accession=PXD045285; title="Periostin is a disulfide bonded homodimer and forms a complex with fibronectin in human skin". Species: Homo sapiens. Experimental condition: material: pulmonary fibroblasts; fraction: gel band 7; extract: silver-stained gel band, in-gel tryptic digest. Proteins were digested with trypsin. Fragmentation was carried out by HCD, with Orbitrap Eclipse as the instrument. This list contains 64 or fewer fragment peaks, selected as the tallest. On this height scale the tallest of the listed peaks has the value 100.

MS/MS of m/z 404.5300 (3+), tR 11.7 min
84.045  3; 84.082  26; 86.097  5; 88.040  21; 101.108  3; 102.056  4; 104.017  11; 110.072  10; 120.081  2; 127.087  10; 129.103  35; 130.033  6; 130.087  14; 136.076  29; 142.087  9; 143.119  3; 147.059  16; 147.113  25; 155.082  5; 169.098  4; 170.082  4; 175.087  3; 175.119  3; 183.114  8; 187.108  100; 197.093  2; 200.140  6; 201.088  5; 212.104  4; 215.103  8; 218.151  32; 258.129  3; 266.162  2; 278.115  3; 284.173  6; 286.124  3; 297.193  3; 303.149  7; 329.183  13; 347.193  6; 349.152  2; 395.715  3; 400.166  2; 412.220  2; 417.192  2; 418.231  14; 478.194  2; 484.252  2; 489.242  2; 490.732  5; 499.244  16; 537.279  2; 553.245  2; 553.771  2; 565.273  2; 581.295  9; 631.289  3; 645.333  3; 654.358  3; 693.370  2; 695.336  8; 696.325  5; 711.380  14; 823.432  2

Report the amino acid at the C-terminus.
K (lysine).

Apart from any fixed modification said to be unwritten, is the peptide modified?
Yes, namely propionamide on C3.

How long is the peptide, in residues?
Residue count: 10.

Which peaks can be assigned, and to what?
y_1 = 147.11 | y_2 = 218.15 | y_3 = 347.19 | y_4 = 418.23 | y_5 = 581.30 | y_6 = 695.34 | y_7 = 823.43 | y_7^2 = 412.22 | y_8^2 = 499.24 | b_2 = 215.10 | b_5 = 631.29 | y_1-H2O = 129.10 | y_1-NH3 = 130.09 | y_2-H2O = 200.14 | y_3-H2O = 329.18 | y_8-NH3^2 = 490.73 | b_2-H2O = 197.09 | a_1 = 88.04 | a_2 = 187.11 | internal-AE = 201.09 | internal-NY = 278.12 | internal-C(pam)K = 303.15 | internal-NYA = 349.15 | internal-C(pam)KN = 417.19 | internal-NYAE = 478.19 | imm E-H2O = 84.05 | imm K-NH3 = 84.08 | imm K = 101.11 | imm E = 102.06 | imm Y = 136.08

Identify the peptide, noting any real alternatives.
DVC(pam)KNYAEAK
Posterior probability: 90%
Other candidates: none

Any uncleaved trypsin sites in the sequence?
1, on the C-terminal side of K4.

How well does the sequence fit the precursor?
The error is +2.4 ppm relative to the theoretical m/z of 404.5290.

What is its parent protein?
Albumin (ALB, P02768), residues 338 to 347.

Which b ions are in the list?
b2 and b5.